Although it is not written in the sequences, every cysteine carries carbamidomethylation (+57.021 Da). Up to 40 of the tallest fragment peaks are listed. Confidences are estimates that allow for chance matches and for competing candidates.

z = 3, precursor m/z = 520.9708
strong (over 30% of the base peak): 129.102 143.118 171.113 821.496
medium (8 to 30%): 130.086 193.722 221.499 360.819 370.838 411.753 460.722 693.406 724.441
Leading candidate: VAAQQNKPPGRPAVK (prob. 0.60); alternatively none of these (prob. 0.40)
Measured neutral mass: 1559.891 Da
Peak labels: 129.10 y1-H2O | 130.09 y1-NH3 | 143.12 a2 | 171.11 b2 | 724.44 y7 | 821.50 y8

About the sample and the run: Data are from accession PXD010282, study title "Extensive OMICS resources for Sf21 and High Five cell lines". Organisms in this study: Spodoptera frugiperda and Trichoplusia ni. The protease here was trypsin. Multiply charged fragments may be listed at their singly charged m/z, since the data were charge-deconvoluted.